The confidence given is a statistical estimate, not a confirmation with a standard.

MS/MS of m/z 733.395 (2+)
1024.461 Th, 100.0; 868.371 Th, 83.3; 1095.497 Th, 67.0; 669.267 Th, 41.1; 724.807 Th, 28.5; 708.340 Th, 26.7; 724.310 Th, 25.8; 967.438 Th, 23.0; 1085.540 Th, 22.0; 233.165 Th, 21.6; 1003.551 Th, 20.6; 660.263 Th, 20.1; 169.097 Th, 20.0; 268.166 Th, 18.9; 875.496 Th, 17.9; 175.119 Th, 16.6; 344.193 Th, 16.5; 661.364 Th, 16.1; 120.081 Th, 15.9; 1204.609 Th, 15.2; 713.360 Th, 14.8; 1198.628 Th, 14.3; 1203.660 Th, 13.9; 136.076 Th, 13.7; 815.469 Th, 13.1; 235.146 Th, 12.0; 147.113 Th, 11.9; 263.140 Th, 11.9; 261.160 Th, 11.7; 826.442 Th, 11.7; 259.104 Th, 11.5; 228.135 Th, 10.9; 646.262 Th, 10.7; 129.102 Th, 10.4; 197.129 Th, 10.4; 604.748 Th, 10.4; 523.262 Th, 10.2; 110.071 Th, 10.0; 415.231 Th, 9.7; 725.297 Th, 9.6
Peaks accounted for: 110.071 (immonium H), 129.102 (y1-H2O), 147.113 (y1), 169.097 (b2), 268.166 (b3), 713.360 (y7), 826.442 (y8), 1085.540 (y10), 1198.628 (y11)
Likeliest peptide: APVIC(+57.02)VLGHVDTGK - 0.90
Modifications: carbamidomethylation on C5 | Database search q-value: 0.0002 | Taxon: Bos taurus | Order not shown by the fragments: A1-P2, C5-V6, G8-G13

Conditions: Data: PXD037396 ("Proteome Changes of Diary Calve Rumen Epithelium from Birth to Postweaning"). Organism: Bos taurus. The study follows how the rumen epithelium of dairy calves changes in protein make-up from birth to after weaning. Male Holstein calves were sampled at day 0, 30, 60 and 90 of age, five per age. Their rumen epithelium was profiled by label-free shotgun proteomics. Experimental condition: strain: Holstein; material: rumen epithelium. The digest was prepared with trypsin. Instrument: Q Exactive HF, HCD.